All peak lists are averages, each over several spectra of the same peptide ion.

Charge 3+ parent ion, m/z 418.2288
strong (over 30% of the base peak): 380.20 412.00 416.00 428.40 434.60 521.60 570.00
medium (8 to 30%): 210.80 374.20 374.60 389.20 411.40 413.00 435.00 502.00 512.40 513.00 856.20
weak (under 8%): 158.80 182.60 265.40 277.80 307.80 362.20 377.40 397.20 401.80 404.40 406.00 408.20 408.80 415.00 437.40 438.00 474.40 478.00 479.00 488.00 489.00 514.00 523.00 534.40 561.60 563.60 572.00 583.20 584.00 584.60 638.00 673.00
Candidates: {"LPSVPSGLSHMK": 0.99}
Mods: none | Chemical formula: C55H93N15O16S | Bond coverage: 8 of 11 | Order taken from the database: S6-L8, M11-K12
Peak identities:
210.80,b2
380.20,y7^2
412.00,p-18^3
415.00,y3
428.40,y8^2
478.00,y9^2
488.00,b10^2
502.00,y4
513.00,y10-17^2 or y10-18^2
521.60,y10^2
570.00,y11^2
856.20,y8

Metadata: The sample analysed here came from Danio rerio. The peptide ions were fragmented by CID. MS2 resolution: low (0.5 m/z tolerance).